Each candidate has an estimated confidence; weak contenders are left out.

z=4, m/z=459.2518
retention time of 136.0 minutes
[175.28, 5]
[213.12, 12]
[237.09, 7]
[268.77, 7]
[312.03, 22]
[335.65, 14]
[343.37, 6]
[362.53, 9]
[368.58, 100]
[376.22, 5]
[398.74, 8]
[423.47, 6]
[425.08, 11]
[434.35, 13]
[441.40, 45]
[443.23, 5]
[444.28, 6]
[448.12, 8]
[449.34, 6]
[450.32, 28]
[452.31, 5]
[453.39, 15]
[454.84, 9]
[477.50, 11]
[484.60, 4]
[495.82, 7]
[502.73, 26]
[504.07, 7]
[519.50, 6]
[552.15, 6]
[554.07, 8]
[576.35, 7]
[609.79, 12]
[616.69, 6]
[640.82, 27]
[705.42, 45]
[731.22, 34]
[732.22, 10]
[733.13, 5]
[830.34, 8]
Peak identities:
y2 +HR: 312.03
y3 +L: 425.08
y3(2+): 213.12
y4 +E: 554.07
y6(2+) +LE: 398.74
y7(2+) +A: 434.35
y8(2+) +H: 502.73
y8(3+): 335.65
y9(2+) +V: 552.15
y9(3+): 368.58
y10(2+) +D: 609.79
b4: 731.22
b6(2+) +VH: 484.60
b8(2+) +AL: 576.35
b9(2+) +E: 640.82
b10(2+) +E: 705.42
b5 or b12(2+): 830.34
precursor-H2O(4+): 454.84
b4+i: 732.22
Proposed peptide: [+229.1629]-LC[+57.0215]LDVHALEELHR
Reliability: 99%
Modified residues: a TMT 6/10/11-plex tag on the N-terminus and carbamidomethylation on C2; Intensity explained: 65%; Backbone bonds with an ion: 9 of 12; Source protein: Alanine--tRNA ligase, mitochondrial (Aars2, Q14CH7); Position in protein: 487-499; Protein's organism: Mus musculus

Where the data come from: Organisms in this study: Homo sapiens and Mus musculus. Sample details: material: hippocampus; tmt channels: Ubqln2 knockout and wild type littermates mixed; method: TMT10-plex SPS-MS3, Orbitrap Fusion; fraction: 8. Proteins were subjected to digestion with trypsin. The fragments were produced by CID. Expect fragment mass errors of up to 0.5 m/z.